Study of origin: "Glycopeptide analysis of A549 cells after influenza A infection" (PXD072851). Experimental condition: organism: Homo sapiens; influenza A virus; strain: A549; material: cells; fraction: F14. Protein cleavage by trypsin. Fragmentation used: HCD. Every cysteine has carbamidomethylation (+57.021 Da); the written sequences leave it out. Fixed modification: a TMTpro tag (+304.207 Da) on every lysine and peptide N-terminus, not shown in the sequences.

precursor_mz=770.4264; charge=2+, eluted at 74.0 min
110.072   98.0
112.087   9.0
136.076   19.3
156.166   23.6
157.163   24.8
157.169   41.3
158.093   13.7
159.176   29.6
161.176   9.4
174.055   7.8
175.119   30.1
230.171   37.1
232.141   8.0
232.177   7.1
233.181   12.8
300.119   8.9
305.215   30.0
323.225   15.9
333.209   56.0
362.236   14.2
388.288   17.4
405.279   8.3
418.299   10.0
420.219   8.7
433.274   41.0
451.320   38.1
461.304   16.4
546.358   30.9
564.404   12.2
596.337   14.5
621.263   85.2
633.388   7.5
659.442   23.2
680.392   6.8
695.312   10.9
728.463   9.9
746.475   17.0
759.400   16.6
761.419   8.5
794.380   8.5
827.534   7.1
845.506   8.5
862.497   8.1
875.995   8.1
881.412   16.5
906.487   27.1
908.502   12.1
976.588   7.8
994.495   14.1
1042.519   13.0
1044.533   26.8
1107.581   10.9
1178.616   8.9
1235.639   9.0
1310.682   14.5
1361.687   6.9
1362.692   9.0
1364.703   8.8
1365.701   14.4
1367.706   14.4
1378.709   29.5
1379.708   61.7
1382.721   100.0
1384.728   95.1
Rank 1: GALLSVGW(diox)STGR (90%)
Error: +0.3 ppm
Source protein: Aladin (AAAS, Q9NRG9)
Measured neutral mass: 1538.838 Da
Residues the ladder does not order: G7-W8, S9-T10
Peak labels: {"y1 +R": 175.119, "y2 +G": 232.141, "y4 +ST": 420.219, "y6 +GW(diox)": 695.312, "y7 +V": 794.380, "y8 +S": 881.412, "y9 +L": 994.495, "y10 +L": 1107.581, "y11 +A": 1178.616, "b1 +G": 362.236, "b2 +A": 433.274, "b3 +L": 546.358, "b4 +L": 659.442, "b5 +S": 746.475, "y1-NH3": 158.093, "y5-NH3": 621.263, "b5-H2O": 728.463, "b6-H2O": 827.534, "a2": 405.279, "p-H2O^2+": 761.419, "imm. R-NH3": 112.087, "whole tag": 305.215}